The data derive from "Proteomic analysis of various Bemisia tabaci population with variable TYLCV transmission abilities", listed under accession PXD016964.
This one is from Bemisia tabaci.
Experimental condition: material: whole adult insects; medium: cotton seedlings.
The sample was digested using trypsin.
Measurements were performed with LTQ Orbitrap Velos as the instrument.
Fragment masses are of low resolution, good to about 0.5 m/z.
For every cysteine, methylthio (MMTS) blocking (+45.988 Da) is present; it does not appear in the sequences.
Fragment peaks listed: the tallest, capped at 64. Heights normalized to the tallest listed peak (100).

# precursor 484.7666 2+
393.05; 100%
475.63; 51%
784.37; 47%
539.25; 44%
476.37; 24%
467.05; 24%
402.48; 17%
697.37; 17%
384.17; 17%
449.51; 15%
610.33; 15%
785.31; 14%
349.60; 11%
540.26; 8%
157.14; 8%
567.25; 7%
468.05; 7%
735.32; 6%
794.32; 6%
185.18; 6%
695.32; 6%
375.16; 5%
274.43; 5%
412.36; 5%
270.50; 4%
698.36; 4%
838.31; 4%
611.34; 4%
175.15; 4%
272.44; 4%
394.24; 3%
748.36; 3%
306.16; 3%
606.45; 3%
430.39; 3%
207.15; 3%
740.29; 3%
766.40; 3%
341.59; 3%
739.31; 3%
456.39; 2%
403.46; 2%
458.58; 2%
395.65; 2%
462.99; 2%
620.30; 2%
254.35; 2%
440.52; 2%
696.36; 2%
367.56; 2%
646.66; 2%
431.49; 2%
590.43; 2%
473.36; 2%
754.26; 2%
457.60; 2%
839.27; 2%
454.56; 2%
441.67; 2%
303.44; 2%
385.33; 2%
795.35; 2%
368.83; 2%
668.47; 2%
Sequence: ALSSAHQVR
P(correct): 0.99
Modified residues: none
Formula: C40H69N15O13
Theoretical neutral mass: 967.5199 Da
Error: -1.3 ppm
Matched intensity: 67%
Bonds covered: 8 of 8
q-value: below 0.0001
Order taken from the database: none
Fragment matches: y1+ 175.15 | b2+ 185.18 | y6++ 349.60 | y3-H2O+ 384.17 | y3-H2O+ M+1 385.33 | y7++ 393.05 | y8++ 449.51 | parent-H2O++ 475.63 | y4+ 539.25 | y4+ M+1 540.26 | b6+ 567.25 | y5+ 610.33 | y5+ M+1 611.34 | b7+ 695.32 | b7+ M+1 696.36 | y6+ 697.37 | y6+ M+1 698.36 | y7+ 784.37 | y7+ M+1 785.31 | b8+ 794.32 | b8+ M+1 795.35